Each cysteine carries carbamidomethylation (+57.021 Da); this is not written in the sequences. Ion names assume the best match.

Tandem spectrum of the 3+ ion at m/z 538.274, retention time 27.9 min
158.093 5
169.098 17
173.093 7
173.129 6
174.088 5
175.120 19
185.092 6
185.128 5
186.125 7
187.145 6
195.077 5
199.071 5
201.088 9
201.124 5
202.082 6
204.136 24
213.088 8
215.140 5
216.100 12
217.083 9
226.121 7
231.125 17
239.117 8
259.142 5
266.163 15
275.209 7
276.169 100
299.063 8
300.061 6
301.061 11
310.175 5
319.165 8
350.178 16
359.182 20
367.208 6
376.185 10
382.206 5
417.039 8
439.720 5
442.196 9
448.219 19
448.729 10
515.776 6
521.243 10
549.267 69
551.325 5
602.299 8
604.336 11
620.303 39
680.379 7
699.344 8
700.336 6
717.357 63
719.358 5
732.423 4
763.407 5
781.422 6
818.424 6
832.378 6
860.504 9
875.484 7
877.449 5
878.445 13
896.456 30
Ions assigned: y1 +R = 175.120, y2 +T = 276.169, y4 +GD = 448.219, y5 +T = 549.267, y6 +A = 620.303, y7 +P = 717.357, y7++ = 359.182, y8 +D = 832.378, b2 +KH = 266.163, b3 +T = 367.208, b6 +LAE = 680.379, b7 +T = 781.422, b8 +D = 896.456, b8++ = 448.729, y1-NH3 = 158.093, y2-NH3 = 259.142, y4-NH3++ = 216.100, y6-H2O = 602.299, y7-H2O = 699.344, y7-NH3 = 700.336, b7-H2O = 763.407, b7-H2O++ = 382.206, b8-H2O = 878.445, b8-H2O++ = 439.720, internal PA = 169.098, internal AT = 173.093, internal DP-CO = 185.092, internal LA = 185.128, internal TL-CO = 187.145, internal TD-H2O = 199.071, internal AE = 201.088, internal DP = 213.088, internal TL = 215.140, internal TD = 217.083, internal HT = 239.117, internal PATGD = 442.196
Possible identities:
1) KHTLAETDPATGDTR | 99%
Monoisotopic mass: 1611.7853 Da; Share of listed intensity explained: 71%; Bonds covered: 10 of 14; From protein: Succinate dehydrogenase [ubiquinone] flavoprotein subunit, mitochondrial (101735811, A0A8R1WKJ3); Neutral mass: 1611.800 Da

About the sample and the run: Species: Bombyx mori. Recorded for this sample: material: whole animal; time: egg, freshly laid (white); stage: egg. Cleavage enzyme: trypsin. Measured on Orbitrap Exploris 480 (HCD).